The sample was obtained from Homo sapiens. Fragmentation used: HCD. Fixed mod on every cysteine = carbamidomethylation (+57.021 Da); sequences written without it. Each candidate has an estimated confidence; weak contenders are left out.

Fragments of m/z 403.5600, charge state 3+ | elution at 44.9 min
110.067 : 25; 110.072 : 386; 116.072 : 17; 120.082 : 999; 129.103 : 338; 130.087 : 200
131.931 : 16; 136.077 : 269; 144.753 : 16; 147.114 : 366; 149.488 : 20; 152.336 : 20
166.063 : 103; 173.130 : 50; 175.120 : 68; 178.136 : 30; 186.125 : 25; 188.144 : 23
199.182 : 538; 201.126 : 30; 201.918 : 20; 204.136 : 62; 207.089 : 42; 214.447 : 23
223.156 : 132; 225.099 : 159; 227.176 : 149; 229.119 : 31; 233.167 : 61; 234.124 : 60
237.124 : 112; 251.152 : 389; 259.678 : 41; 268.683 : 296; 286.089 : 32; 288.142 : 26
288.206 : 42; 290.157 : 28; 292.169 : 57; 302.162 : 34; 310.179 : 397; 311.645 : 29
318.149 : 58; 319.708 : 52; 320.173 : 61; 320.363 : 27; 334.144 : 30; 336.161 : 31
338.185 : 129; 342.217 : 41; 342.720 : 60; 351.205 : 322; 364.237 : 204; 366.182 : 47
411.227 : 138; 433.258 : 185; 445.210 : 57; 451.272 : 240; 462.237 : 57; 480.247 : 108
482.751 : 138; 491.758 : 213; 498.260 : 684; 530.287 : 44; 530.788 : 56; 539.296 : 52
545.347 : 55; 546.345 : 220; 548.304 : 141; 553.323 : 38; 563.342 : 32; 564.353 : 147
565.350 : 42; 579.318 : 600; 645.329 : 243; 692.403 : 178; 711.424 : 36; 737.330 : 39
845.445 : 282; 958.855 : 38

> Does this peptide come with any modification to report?
The answer is no.

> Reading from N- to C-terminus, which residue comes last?
Lysine, symbol K.

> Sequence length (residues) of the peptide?
Number of residues: 10.

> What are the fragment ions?
147.114: y1 +K, 310.179: y2 +Y, 411.227: y3 +T, 498.260: y4 +S, 645.329: y5 +F, 845.445: y7 +SL, 491.758: y8++ +H, 548.304: y9++ +L, 227.176: b2 +IL, 364.237: b3 +H, 451.272: b4 +S, 564.353: b5 +L, 711.424: b6 +F, 129.103: y1-H2O, 130.087: y1-NH3, 292.169: y2-H2O, 480.247: y4-H2O, 482.751: y8-H2O++, 539.296: y9-H2O++, 433.258: b4-H2O, 546.345: b5-H2O, 199.182: a2, 173.130: int(SL-CO), 201.126: int(SL), 207.089: int(HS-H2O), 223.156: int(LH-CO), 225.099: int(HS), 251.152: int(LH), 320.173: int(LHS-H2O), 338.185: int(LHS), 110.072: imm H, 120.082: imm F, 136.077: imm Y

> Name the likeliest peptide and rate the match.
* ILHSLFSTYK, 90%

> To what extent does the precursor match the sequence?
The m/z calculates to 403.5606, so the error is -1.6 ppm.

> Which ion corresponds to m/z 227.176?
At m/z 227.176 the ion is b2, which denotes the first 2 residues (IL), charge 1+.

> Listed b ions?
b2, b3, b4, b5 and b6.